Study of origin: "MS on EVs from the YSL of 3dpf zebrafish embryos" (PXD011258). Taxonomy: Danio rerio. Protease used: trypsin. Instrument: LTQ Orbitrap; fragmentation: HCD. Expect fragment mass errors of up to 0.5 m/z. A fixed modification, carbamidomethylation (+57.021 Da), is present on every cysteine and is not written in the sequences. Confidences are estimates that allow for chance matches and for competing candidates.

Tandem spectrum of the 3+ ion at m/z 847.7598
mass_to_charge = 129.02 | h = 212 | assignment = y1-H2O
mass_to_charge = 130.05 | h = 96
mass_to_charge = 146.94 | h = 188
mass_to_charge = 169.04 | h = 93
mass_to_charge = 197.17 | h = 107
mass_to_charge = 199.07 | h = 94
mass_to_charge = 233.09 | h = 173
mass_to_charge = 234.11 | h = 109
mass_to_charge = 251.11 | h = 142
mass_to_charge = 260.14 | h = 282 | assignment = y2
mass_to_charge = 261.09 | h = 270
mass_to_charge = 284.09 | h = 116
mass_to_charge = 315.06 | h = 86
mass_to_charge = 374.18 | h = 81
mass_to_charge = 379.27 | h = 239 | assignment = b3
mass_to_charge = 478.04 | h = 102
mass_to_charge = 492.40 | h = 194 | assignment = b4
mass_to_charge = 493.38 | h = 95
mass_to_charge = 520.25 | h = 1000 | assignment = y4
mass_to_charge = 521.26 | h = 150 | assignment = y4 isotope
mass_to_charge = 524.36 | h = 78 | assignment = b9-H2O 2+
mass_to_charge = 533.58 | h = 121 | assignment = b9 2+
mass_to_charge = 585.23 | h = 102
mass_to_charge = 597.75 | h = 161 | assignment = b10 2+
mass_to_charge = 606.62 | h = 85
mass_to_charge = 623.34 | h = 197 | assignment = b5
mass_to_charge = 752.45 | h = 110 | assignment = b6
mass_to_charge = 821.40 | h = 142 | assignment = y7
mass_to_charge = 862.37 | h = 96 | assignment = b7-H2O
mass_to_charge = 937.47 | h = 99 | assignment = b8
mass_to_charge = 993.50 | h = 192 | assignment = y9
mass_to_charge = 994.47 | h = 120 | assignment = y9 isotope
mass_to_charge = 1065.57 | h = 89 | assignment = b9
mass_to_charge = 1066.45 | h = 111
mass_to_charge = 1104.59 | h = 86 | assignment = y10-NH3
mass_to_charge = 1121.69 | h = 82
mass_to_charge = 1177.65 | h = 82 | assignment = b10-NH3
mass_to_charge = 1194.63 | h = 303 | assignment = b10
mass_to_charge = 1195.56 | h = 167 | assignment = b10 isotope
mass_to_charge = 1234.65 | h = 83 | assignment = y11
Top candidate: KHIIMEQGQEILQGDEGDPYLK
Certainty: 0.99
Lower-ranked matches: none in contention
PTMs: none
Formula: C111H177N29O37S
Calculated monoisotopic mass: 2540.2581 Da
Precursor error: -0.2 ppm
Bond coverage: 12 of 21
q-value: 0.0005
Species: Danio rerio
Observed mass: 2540.258 Da
Stretches of unproven order: K1-I3, Q7-G8, L12-Q13, G14-D15, E16-D18, P19-Y20, L21-K22